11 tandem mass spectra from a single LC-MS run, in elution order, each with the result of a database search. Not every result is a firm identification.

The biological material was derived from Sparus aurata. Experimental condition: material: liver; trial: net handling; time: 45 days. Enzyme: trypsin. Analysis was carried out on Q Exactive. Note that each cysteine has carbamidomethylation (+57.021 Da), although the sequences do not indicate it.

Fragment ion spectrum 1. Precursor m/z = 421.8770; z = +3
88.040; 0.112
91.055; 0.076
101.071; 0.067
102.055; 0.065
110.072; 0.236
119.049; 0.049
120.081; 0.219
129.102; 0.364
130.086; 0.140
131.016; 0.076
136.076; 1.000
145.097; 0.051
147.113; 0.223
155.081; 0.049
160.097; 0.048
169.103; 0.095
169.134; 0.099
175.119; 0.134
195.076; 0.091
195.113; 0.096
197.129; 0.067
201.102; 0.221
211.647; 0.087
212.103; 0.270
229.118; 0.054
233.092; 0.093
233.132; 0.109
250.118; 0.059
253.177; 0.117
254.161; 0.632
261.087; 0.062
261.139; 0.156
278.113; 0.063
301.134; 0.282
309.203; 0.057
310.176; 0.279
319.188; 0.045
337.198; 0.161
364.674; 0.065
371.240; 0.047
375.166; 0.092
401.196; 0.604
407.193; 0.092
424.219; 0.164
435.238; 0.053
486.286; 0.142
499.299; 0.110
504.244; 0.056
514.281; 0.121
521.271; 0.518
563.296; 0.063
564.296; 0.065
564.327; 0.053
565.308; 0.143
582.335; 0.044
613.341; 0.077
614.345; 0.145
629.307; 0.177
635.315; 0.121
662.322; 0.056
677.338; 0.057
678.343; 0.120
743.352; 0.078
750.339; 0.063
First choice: RPM(+15.99)IDNPNYK (firm)
Theoretical neutral mass: 1262.6078 Da; Source protein: Calnexin (CANX, A0A671UDM8); Protein positions: 391-400; Observed mass: 1262.609 Da
Fragment matches:
88.040; 0.112 = immonium D
91.055; 0.076 = unknown
101.071; 0.067 = unknown
102.055; 0.065 = unknown
110.072; 0.236 = unknown
119.049; 0.049 = unknown
120.081; 0.219 = unknown
129.102; 0.364 = y1-H2O
130.086; 0.140 = y1-NH3
131.016; 0.076 = unknown
136.076; 1.000 = immonium Y
145.097; 0.051 = unknown
147.113; 0.223 = y1
155.081; 0.049 = unknown
160.097; 0.048 = unknown
169.103; 0.095 = unknown
169.134; 0.099 = unknown
175.119; 0.134 = unknown
195.076; 0.091 = unknown
195.113; 0.096 = unknown
197.129; 0.067 = unknown
201.102; 0.221 = b3^2
211.647; 0.087 = unknown
212.103; 0.270 = internal NP
229.118; 0.054 = internal ID
233.092; 0.093 = unknown
233.132; 0.109 = unknown
250.118; 0.059 = internal NY-CO
253.177; 0.117 = unknown
254.161; 0.632 = b2
261.087; 0.062 = unknown
261.139; 0.156 = y4^2
278.113; 0.063 = internal NY
301.134; 0.282 = unknown
309.203; 0.057 = unknown
310.176; 0.279 = y2
319.188; 0.045 = unknown
337.198; 0.161 = b3-CH4SO
364.674; 0.065 = unknown
371.240; 0.047 = unknown
375.166; 0.092 = internal PNY
401.196; 0.604 = b3
407.193; 0.092 = y3-NH3
424.219; 0.164 = y3
435.238; 0.053 = unknown
486.286; 0.142 = a4
499.299; 0.110 = unknown
504.244; 0.056 = y4-NH3
514.281; 0.121 = b4
521.271; 0.518 = y4
563.296; 0.063 = unknown
564.296; 0.065 = unknown
564.327; 0.053 = unknown
565.308; 0.143 = b5-CH4SO
582.335; 0.044 = unknown
613.341; 0.077 = unknown
614.345; 0.145 = unknown
629.307; 0.177 = b5
635.315; 0.121 = y5
662.322; 0.056 = unknown
677.338; 0.057 = unknown
678.343; 0.120 = unknown
743.352; 0.078 = b6
750.339; 0.063 = y6

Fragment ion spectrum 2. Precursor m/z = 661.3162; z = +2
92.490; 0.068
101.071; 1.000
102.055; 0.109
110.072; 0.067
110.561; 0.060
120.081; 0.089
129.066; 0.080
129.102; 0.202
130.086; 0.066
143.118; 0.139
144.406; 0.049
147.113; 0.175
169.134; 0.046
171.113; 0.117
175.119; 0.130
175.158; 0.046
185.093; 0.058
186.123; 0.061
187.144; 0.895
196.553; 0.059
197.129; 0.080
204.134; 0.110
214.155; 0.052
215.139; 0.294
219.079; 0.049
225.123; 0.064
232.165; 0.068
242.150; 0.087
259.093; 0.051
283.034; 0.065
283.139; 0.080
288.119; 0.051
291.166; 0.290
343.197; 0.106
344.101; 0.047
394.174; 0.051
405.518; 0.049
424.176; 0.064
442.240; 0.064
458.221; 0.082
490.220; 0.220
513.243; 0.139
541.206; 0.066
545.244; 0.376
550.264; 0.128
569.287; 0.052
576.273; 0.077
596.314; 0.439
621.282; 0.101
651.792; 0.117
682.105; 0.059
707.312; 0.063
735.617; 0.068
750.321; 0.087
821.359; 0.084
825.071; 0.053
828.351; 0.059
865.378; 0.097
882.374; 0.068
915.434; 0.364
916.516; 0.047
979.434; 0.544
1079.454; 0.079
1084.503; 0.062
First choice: TLQPGQM(+15.99)CVSGK (firm)
Theoretical neutral mass: 1320.6166 Da; Source protein: Bifunctional glutamate/proline--tRNA ligase (EPRS1, A0A671YUF6); Protein positions: 1651-1662; Observed mass: 1320.618 Da
Fragment matches:
92.490; 0.068 = unknown
101.071; 1.000 = immonium Q
102.055; 0.109 = unknown
110.072; 0.067 = unknown
110.561; 0.060 = unknown
120.081; 0.089 = unknown
129.066; 0.080 = unknown
129.102; 0.202 = y1-H2O
130.086; 0.066 = y1-NH3
143.118; 0.139 = unknown
144.406; 0.049 = unknown
147.113; 0.175 = y1
169.134; 0.046 = unknown
171.113; 0.117 = unknown
175.119; 0.130 = unknown
175.158; 0.046 = unknown
185.093; 0.058 = unknown
186.123; 0.061 = y2-H2O
187.144; 0.895 = a2
196.553; 0.059 = unknown
197.129; 0.080 = b2-H2O
204.134; 0.110 = y2
214.155; 0.052 = unknown
215.139; 0.294 = b2
219.079; 0.049 = unknown
225.123; 0.064 = unknown
232.165; 0.068 = unknown
242.150; 0.087 = unknown
259.093; 0.051 = unknown
283.034; 0.065 = unknown
283.139; 0.080 = internal QPG
288.119; 0.051 = unknown
291.166; 0.290 = y3
343.197; 0.106 = b3
344.101; 0.047 = unknown
394.174; 0.051 = unknown
405.518; 0.049 = unknown
424.176; 0.064 = unknown
442.240; 0.064 = unknown
458.221; 0.082 = y9-CH4SO^2
490.220; 0.220 = y9^2
513.243; 0.139 = unknown
541.206; 0.066 = unknown
545.244; 0.376 = y10-H2O^2
550.264; 0.128 = y5
569.287; 0.052 = unknown
576.273; 0.077 = unknown
596.314; 0.439 = unknown
621.282; 0.101 = unknown
651.792; 0.117 = unknown
682.105; 0.059 = unknown
707.312; 0.063 = unknown
735.617; 0.068 = unknown
750.321; 0.087 = unknown
821.359; 0.084 = unknown
825.071; 0.053 = unknown
828.351; 0.059 = unknown
865.378; 0.097 = unknown
882.374; 0.068 = y8
915.434; 0.364 = y9-CH4SO
916.516; 0.047 = unknown
979.434; 0.544 = y9
1079.454; 0.079 = unknown
1084.503; 0.062 = unknown

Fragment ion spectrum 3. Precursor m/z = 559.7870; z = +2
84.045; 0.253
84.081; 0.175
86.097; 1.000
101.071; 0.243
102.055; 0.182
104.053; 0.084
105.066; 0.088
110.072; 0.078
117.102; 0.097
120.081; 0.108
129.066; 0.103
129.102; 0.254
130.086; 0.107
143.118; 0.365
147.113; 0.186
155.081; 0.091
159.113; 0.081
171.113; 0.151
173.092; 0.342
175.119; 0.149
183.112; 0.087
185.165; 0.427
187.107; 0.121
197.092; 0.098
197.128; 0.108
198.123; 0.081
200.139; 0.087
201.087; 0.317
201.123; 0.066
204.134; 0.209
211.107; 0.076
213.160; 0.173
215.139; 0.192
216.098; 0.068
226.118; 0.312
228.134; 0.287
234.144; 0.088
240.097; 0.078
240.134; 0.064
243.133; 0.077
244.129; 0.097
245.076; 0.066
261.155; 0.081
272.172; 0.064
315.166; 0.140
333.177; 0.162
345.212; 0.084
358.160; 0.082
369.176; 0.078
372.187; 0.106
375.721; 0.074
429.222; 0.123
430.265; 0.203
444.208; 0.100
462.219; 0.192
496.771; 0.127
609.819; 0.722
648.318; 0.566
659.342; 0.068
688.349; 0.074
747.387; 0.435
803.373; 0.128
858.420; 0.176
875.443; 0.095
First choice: GSVQVSVEEGK (firm)
Theoretical neutral mass: 1117.5615 Da; Source protein: Bifunctional glutamate/proline--tRNA ligase (EPRS1, A0A671YUF6); Protein positions: 25-35; Observed mass: 1117.559 Da
Fragment matches:
84.045; 0.253 = immonium E-H2O
84.081; 0.175 = immonium K-NH3
86.097; 1.000 = unknown
101.071; 0.243 = immonium Q
102.055; 0.182 = immonium E
104.053; 0.084 = unknown
105.066; 0.088 = unknown
110.072; 0.078 = unknown
117.102; 0.097 = unknown
120.081; 0.108 = unknown
129.066; 0.103 = unknown
129.102; 0.254 = y1-H2O
130.086; 0.107 = y1-NH3
143.118; 0.365 = unknown
147.113; 0.186 = y1
155.081; 0.091 = unknown
159.113; 0.081 = unknown
171.113; 0.151 = unknown
173.092; 0.342 = unknown
175.119; 0.149 = unknown
183.112; 0.087 = unknown
185.165; 0.427 = unknown
187.107; 0.121 = y2-NH3
197.092; 0.098 = unknown
197.128; 0.108 = unknown
198.123; 0.081 = unknown
200.139; 0.087 = unknown
201.087; 0.317 = unknown
201.123; 0.066 = unknown
204.134; 0.209 = y2
211.107; 0.076 = unknown
213.160; 0.173 = unknown
215.139; 0.192 = unknown
216.098; 0.068 = unknown
226.118; 0.312 = b3-H2O
228.134; 0.287 = unknown
234.144; 0.088 = unknown
240.097; 0.078 = unknown
240.134; 0.064 = unknown
243.133; 0.077 = unknown
244.129; 0.097 = b3
245.076; 0.066 = unknown
261.155; 0.081 = unknown
272.172; 0.064 = unknown
315.166; 0.140 = y3-H2O
333.177; 0.162 = y3
345.212; 0.084 = unknown
358.160; 0.082 = internal VEE
369.176; 0.078 = unknown
372.187; 0.106 = b4
375.721; 0.074 = unknown
429.222; 0.123 = y8-H2O^2
430.265; 0.203 = unknown
444.208; 0.100 = y4-H2O
462.219; 0.192 = y4
496.771; 0.127 = unknown
609.819; 0.722 = unknown
648.318; 0.566 = y6
659.342; 0.068 = unknown
688.349; 0.074 = unknown
747.387; 0.435 = y7
803.373; 0.128 = unknown
858.420; 0.176 = y8-NH3
875.443; 0.095 = y8

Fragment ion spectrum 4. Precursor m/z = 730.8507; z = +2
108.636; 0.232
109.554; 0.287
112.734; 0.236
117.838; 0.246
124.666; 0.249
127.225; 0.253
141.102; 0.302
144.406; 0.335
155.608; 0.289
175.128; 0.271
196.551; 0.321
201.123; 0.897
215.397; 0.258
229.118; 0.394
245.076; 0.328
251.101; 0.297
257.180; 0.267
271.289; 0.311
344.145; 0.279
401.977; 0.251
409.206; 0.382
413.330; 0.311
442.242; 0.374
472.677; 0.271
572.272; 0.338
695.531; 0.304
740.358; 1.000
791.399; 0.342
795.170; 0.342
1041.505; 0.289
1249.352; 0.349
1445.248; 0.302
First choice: VEDYTLPAYFDK (good)
Theoretical neutral mass: 1459.6871 Da; Observed mass: 1459.687 Da
Fragment matches:
108.636; 0.232 = unknown
109.554; 0.287 = unknown
112.734; 0.236 = unknown
117.838; 0.246 = unknown
124.666; 0.249 = unknown
127.225; 0.253 = unknown
141.102; 0.302 = unknown
144.406; 0.335 = unknown
155.608; 0.289 = unknown
175.128; 0.271 = unknown
196.551; 0.321 = unknown
201.123; 0.897 = a2
215.397; 0.258 = unknown
229.118; 0.394 = b2
245.076; 0.328 = unknown
251.101; 0.297 = unknown
257.180; 0.267 = unknown
271.289; 0.311 = unknown
344.145; 0.279 = b3
401.977; 0.251 = unknown
409.206; 0.382 = y3
413.330; 0.311 = unknown
442.242; 0.374 = unknown
472.677; 0.271 = unknown
572.272; 0.338 = y4
695.531; 0.304 = unknown
740.358; 1.000 = y6
791.399; 0.342 = unknown
795.170; 0.342 = unknown
1041.505; 0.289 = unknown
1249.352; 0.349 = unknown
1445.248; 0.302 = unknown

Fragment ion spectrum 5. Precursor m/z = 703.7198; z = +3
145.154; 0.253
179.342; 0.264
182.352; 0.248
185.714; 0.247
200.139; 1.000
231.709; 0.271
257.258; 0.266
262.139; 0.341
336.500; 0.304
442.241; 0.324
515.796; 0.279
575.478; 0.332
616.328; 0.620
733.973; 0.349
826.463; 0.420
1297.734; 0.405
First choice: NIEDQLVTEIKPIPGSIDK (tentative)
Observed mass: 2108.138 Da
Fragment matches:
145.154; 0.253 = unknown
179.342; 0.264 = unknown
182.352; 0.248 = unknown
185.714; 0.247 = unknown
200.139; 1.000 = a2
231.709; 0.271 = unknown
257.258; 0.266 = unknown
262.139; 0.341 = y2
336.500; 0.304 = unknown
442.241; 0.324 = unknown
515.796; 0.279 = unknown
575.478; 0.332 = unknown
616.328; 0.620 = y6
733.973; 0.349 = unknown
826.463; 0.420 = y8
1297.734; 0.405 = y12

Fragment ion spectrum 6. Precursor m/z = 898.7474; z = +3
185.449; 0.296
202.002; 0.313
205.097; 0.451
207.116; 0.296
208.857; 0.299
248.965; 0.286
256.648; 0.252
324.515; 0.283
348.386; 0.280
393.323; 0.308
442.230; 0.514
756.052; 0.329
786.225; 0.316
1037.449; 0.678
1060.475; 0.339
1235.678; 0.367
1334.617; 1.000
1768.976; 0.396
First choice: GFAEGLWEIENNPTVTHEGYESSK (tentative)
Observed mass: 2693.220 Da
Fragment matches:
185.449; 0.296 = unknown
202.002; 0.313 = unknown
205.097; 0.451 = b2
207.116; 0.296 = unknown
208.857; 0.299 = unknown
248.965; 0.286 = unknown
256.648; 0.252 = unknown
324.515; 0.283 = unknown
348.386; 0.280 = unknown
393.323; 0.308 = unknown
442.230; 0.514 = unknown
756.052; 0.329 = unknown
786.225; 0.316 = unknown
1037.449; 0.678 = y9
1060.475; 0.339 = y18^2
1235.678; 0.367 = unknown
1334.617; 1.000 = y12
1768.976; 0.396 = unknown

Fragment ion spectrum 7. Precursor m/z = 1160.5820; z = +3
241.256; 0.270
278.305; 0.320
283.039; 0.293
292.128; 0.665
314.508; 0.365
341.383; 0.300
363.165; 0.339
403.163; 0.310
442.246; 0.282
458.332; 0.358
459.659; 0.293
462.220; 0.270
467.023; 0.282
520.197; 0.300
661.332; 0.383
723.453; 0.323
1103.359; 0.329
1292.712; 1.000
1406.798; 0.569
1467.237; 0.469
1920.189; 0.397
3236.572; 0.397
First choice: GQYQALSQDPNSLSNLDQDLPNNMIHQVVIK (tentative)
Observed mass: 3478.724 Da
Fragment matches:
241.256; 0.270 = unknown
278.305; 0.320 = unknown
283.039; 0.293 = unknown
292.128; 0.665 = unknown
314.508; 0.365 = unknown
341.383; 0.300 = unknown
363.165; 0.339 = internal YQA
403.163; 0.310 = unknown
442.246; 0.282 = unknown
458.332; 0.358 = y4
459.659; 0.293 = unknown
462.220; 0.270 = unknown
467.023; 0.282 = unknown
520.197; 0.300 = unknown
661.332; 0.383 = b6
723.453; 0.323 = y6
1103.359; 0.329 = unknown
1292.712; 1.000 = y11
1406.798; 0.569 = unknown
1467.237; 0.469 = unknown
1920.189; 0.397 = unknown
3236.572; 0.397 = unknown

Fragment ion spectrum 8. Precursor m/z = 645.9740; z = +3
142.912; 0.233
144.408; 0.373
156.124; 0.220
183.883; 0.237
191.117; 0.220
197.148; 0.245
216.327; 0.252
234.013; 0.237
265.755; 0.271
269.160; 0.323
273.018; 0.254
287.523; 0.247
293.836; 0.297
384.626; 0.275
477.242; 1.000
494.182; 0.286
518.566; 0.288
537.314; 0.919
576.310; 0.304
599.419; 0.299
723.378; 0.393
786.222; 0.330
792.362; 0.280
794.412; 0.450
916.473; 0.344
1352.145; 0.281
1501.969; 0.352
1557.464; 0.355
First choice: FAGGDYTTTVEAFVSASGR (tentative)
Observed mass: 1934.900 Da
Fragment matches:
142.912; 0.233 = unknown
144.408; 0.373 = unknown
156.124; 0.220 = unknown
183.883; 0.237 = unknown
191.117; 0.220 = a2
197.148; 0.245 = unknown
216.327; 0.252 = unknown
234.013; 0.237 = unknown
265.755; 0.271 = unknown
269.160; 0.323 = unknown
273.018; 0.254 = unknown
287.523; 0.247 = unknown
293.836; 0.297 = unknown
384.626; 0.275 = unknown
477.242; 1.000 = y5
494.182; 0.286 = unknown
518.566; 0.288 = unknown
537.314; 0.919 = unknown
576.310; 0.304 = y6
599.419; 0.299 = unknown
723.378; 0.393 = y7
786.222; 0.330 = unknown
792.362; 0.280 = unknown
794.412; 0.450 = y8
916.473; 0.344 = unknown
1352.145; 0.281 = unknown
1501.969; 0.352 = unknown
1557.464; 0.355 = unknown

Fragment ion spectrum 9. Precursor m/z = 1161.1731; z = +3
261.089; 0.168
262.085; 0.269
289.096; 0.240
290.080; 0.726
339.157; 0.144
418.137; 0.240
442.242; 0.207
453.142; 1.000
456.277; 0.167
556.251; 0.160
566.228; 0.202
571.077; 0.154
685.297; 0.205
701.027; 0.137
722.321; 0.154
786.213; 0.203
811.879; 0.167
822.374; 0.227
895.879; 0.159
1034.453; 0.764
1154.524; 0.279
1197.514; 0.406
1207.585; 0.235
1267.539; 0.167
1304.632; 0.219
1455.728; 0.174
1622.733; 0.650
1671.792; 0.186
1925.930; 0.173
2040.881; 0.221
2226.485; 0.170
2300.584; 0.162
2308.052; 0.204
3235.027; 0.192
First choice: CEYLMEFTTPAVCQEPQSLYPDAHDHTEL (good)
Theoretical neutral mass: 3480.4948 Da; Source protein: Glucosidase 2 subunit beta (PRKCSH, A0A671V788); Protein positions: 504-532; Observed mass: 3480.497 Da
Fragment matches:
261.089; 0.168 = internal ME
262.085; 0.269 = a2
289.096; 0.240 = internal CQ
290.080; 0.726 = b2
339.157; 0.144 = unknown
418.137; 0.240 = internal CQE
442.242; 0.207 = unknown
453.142; 1.000 = b3
456.277; 0.167 = unknown
556.251; 0.160 = internal PAVCQ
566.228; 0.202 = b4
571.077; 0.154 = unknown
685.297; 0.205 = internal PAVCQE
701.027; 0.137 = unknown
722.321; 0.154 = unknown
786.213; 0.203 = unknown
811.879; 0.167 = y14^2
822.374; 0.227 = y7
895.879; 0.159 = unknown
1034.453; 0.764 = y9
1154.524; 0.279 = unknown
1197.514; 0.406 = y10
1207.585; 0.235 = unknown
1267.539; 0.167 = unknown
1304.632; 0.219 = unknown
1455.728; 0.174 = unknown
1622.733; 0.650 = y14
1671.792; 0.186 = unknown
1925.930; 0.173 = unknown
2040.881; 0.221 = unknown
2226.485; 0.170 = unknown
2300.584; 0.162 = unknown
2308.052; 0.204 = unknown
3235.027; 0.192 = unknown

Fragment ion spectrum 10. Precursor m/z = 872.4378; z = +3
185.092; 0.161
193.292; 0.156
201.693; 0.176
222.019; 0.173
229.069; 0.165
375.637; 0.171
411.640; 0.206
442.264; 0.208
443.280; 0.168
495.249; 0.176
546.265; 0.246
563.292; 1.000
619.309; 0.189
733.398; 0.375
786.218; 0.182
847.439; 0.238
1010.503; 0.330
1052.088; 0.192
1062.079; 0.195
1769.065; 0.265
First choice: AYYEQTGVGPLPVVMYNGIPYQR (tentative)
Observed mass: 2614.292 Da
Fragment matches:
185.092; 0.161 = unknown
193.292; 0.156 = unknown
201.693; 0.176 = unknown
222.019; 0.173 = unknown
229.069; 0.165 = unknown
375.637; 0.171 = unknown
411.640; 0.206 = unknown
442.264; 0.208 = unknown
443.280; 0.168 = unknown
495.249; 0.176 = unknown
546.265; 0.246 = y4-NH3
563.292; 1.000 = y4
619.309; 0.189 = unknown
733.398; 0.375 = y6
786.218; 0.182 = unknown
847.439; 0.238 = y7
1010.503; 0.330 = y8
1052.088; 0.192 = unknown
1062.079; 0.195 = unknown
1769.065; 0.265 = unknown

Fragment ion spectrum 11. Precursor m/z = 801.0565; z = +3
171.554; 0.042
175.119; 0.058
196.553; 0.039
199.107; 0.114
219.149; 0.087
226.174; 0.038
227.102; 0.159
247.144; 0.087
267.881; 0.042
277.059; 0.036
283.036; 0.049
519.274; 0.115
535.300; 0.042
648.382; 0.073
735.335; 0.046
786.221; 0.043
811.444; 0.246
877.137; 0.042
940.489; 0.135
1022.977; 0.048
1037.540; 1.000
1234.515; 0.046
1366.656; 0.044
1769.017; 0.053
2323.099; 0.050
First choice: VFIMDNCEELIPEYLNFVR (good)
Theoretical neutral mass: 2400.1494 Da; Observed mass: 2400.148 Da
Fragment matches:
171.554; 0.042 = unknown
175.119; 0.058 = y1
196.553; 0.039 = unknown
199.107; 0.114 = internal PE-CO
219.149; 0.087 = a2
226.174; 0.038 = unknown
227.102; 0.159 = internal PE
247.144; 0.087 = b2
267.881; 0.042 = unknown
277.059; 0.036 = unknown
283.036; 0.049 = unknown
519.274; 0.115 = y8^2
535.300; 0.042 = y4
648.382; 0.073 = y5
735.335; 0.046 = unknown
786.221; 0.043 = unknown
811.444; 0.246 = y6
877.137; 0.042 = unknown
940.489; 0.135 = y7
1022.977; 0.048 = unknown
1037.540; 1.000 = y8
1234.515; 0.046 = b10-NH3
1366.656; 0.044 = unknown
1769.017; 0.053 = unknown
2323.099; 0.050 = unknown